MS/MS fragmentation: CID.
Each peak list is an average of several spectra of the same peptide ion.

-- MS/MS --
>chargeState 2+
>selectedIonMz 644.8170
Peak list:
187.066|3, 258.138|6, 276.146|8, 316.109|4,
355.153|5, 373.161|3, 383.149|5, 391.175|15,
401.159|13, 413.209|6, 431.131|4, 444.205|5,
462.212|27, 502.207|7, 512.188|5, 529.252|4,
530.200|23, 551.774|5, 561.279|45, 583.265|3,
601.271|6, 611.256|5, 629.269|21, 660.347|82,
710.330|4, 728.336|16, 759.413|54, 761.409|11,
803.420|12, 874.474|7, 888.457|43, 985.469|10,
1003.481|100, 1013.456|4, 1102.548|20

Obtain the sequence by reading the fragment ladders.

Since the precursor at m/z 644.8170 has charge 2+, its neutral mass is 1287.619 Da.

Beginning at water plus a proton (19.018), read the y ions from the C-terminus:
y2 276.146: +257.128 = tentatively A + W, or E + K, order unknown
y3 391.175: +115.029 = D
y4 462.212: +71.037 = A
y5 561.279: +99.067 = V
y6 660.347: +99.068 = V
y7 759.413: +99.066 = V
y8 888.457: +129.044 = E
y9 1003.481: +115.024 = D
y10 1102.548: +99.067 = V
From the last y ion to the intact peptide (MH+): 186.08 = tentatively W, or A + D, or E + G, order unknown

Take a proton (1.007) as the start and read the b series from the N-terminus:
b2 187.066: +186.059 = tentatively A + D, or E + G, order unknown
b4 401.159: +214.093 = tentatively D + V, order unknown
b5 530.200: +129.041 = E
b6 629.269: +99.069 = V
b7 728.336: +99.067 = V
b? 1013.456: +285.120 = an unresolved gap
Between the last b ion and the whole peptide (MH+ - H2O): 257.16 = tentatively R + T, order unknown

So far the sequence reads <186.059>VDEVVVAD<257.128>, with masses in place of the unread parts.

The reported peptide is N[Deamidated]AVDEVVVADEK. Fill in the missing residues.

186.059 = N[Deamidated]A (calculated 186.064)
257.128 = EK (calculated 257.138)
Its calculated mass is 1287.619 Da, and the precursor gives 1287.619.

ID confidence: 99%
Fragment ions:
- b2, 187.066
- a3, 258.138
- y2, 276.146
- int. ADE, 316.109
- y3-H2O, 373.161
- b4-H2O, 383.149
- y3, 391.175
- b4, 401.159
- y4-H2O, 444.205
- y4, 462.212
- a5, 502.207
- b5-H2O, 512.188
- b5, 530.200
- y10²⁺, 551.774
- y5, 561.279
- a6, 601.271
- b6-H2O, 611.256
- b6, 629.269
- y6, 660.347
- b7-H2O, 710.330
- b7, 728.336
- y7, 759.413
- y8, 888.457
- y9-H2O, 985.469
- y9, 1003.481
- b10, 1013.456
- y10, 1102.548